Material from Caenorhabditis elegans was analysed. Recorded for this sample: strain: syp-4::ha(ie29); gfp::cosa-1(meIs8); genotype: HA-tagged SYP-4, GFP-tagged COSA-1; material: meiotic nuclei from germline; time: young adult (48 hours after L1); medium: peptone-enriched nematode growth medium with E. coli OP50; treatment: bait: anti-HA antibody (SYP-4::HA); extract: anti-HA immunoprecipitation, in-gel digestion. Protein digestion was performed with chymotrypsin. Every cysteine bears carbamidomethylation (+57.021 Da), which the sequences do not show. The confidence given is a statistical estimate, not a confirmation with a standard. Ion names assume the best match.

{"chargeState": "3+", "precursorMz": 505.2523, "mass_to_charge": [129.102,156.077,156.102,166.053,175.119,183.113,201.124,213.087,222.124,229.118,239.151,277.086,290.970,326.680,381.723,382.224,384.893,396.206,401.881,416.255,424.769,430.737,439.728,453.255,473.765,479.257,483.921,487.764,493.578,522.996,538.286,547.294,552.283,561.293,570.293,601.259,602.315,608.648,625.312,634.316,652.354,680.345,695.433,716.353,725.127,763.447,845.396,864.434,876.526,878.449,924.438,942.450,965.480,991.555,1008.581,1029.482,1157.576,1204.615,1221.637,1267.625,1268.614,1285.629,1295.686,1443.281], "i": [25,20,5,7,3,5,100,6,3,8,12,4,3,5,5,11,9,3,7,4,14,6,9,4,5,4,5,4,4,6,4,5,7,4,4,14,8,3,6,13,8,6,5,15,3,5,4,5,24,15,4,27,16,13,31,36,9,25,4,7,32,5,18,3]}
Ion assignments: 166.05 [y(1)], 716.35 [y(5)], 845.40 [y(6)], 942.45 [y(7)], 1029.48 [y(8)], 1157.58 [y(9)], 1285.63 [y(10)], 229.12 [b(2)], 277.09 [y(2)-18], 652.35 [y(5)-64], 878.45 [y(7)-64], 924.44 [y(7)-18], 965.48 [y(8)-64], 1221.64 [y(10)-64], 1267.63 [y(10)-18], 1268.61 [y(10)-17], 634.32 [y(10)-18(2+)], 201.12 [a(2)], 483.92 [precursor-64(3+)]
Likeliest peptide: DIQKSPEKRHEM[Oxidation], 99%
Chemical formula: C62H104N20O22S
Calculated monoisotopic mass: 1512.7355 Da
Error: -0.3 ppm
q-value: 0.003
Protein: Enoyl-[acyl-carrier-protein] reductase, mitochondrial (W09H1.5, O45903)
Neutral mass: 1512.735 Da